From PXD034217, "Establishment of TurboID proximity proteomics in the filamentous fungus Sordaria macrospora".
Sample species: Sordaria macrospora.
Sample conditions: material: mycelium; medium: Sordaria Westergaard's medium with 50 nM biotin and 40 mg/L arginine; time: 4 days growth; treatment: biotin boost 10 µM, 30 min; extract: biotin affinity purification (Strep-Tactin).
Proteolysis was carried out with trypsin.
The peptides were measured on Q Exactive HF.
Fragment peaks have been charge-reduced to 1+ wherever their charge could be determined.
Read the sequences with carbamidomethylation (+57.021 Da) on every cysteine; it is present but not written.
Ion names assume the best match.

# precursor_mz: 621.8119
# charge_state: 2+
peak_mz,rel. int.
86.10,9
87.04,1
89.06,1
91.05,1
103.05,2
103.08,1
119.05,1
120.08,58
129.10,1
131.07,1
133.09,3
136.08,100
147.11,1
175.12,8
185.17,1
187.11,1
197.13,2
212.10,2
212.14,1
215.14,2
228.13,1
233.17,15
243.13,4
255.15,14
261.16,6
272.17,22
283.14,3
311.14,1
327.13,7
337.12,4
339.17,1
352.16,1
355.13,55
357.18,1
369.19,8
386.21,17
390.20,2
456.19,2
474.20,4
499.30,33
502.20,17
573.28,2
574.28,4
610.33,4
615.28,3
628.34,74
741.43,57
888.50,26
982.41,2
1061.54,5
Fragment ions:
- y1 +R, 175.12
- y2 +P, 272.17
- y3 +N, 386.21
- y4 +I, 499.30
- y5 +E, 628.34
- y6 +I, 741.43
- y7 +F, 888.50
- b2 +[+27.9949]-YY, 355.13
- b3 +F, 502.20
- b4 +I, 615.28
- y2-NH3, 255.15
- y3-NH3, 369.19
- y5-H2O, 610.33
- b2-H2O, 337.12
- a2, 327.13
- a3, 474.20
- int(NP), 212.10
- int(IE-CO), 215.14
- int(IN), 228.13
- int(FI-CO), 233.17
- int(IE), 243.13
- int(FI), 261.16
- int(YF-CO), 283.14
- int(YF), 311.14
- int(EIN-H2O), 339.17
- int(EIN), 357.18
- int(FIE), 390.20
- L/I immonium, 86.10
- F immonium, 120.08
- Y immonium, 136.08
Peptide: [+27.9949]-YYFIEINPR
Conf.: 85%
Modified residues: formylation on the N-terminus
Chemical formula: C60H83N13O16
Monoisotopic mass: 1241.6081 Da
Matched intensity: 94%
Bond coverage: 7 of 8
Protein match: Pyruvate carboxylase (SMACR_05967, A0A8S8ZUM7)
Location: 307-315
Protein's organism: Sordaria macrospora
Precursor neutral mass: 1241.609 Da
Residues whose order the peaks leave open: Y1-Y2